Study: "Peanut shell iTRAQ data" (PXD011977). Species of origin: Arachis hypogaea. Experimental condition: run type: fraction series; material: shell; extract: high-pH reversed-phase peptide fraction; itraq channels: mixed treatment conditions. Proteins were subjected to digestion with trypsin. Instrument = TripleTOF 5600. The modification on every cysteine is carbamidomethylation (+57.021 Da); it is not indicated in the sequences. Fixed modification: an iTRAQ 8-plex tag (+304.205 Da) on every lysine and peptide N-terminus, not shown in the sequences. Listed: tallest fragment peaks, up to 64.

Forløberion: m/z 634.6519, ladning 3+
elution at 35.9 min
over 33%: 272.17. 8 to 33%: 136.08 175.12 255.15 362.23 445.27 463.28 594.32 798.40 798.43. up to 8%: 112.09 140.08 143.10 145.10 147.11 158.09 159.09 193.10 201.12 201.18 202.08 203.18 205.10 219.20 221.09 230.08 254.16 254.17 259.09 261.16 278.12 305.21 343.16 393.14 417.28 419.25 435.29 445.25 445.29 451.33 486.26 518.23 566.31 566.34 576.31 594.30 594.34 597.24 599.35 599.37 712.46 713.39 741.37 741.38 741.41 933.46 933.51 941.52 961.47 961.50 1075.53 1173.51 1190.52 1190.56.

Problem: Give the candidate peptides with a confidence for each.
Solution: GTMFGYNDLIVDPR
Assignment confidence: 99%

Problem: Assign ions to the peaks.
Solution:
y2	272.17
imm Y	136.08
y1	175.12
b2	463.28
b3	594.32
b5	798.40
b1	362.23
y2-NH3	255.15
b2-H2O	445.27
y5	599.35
b4	741.38
internal GY-CO	193.10
a2	435.29
b8	1190.56
b3-H2O	576.31
a3	566.34
internal ND	230.08
y1-NH3	158.09
tag ion	305.21
internal NDL	343.16
b6	961.47
y4	486.26
y8	941.52
internal YN	278.12
internal GY	221.09
internal FG	205.10
imm R-NH3	112.09
b8-NH3	1173.51
internal ND-CO	202.08
b7	1075.53

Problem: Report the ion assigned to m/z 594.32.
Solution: m/z 594.32 is identified as b3, representing the first 3 residues (GTM), charge 1+.

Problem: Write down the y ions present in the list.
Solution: y1, y2, y4, y5 and y8.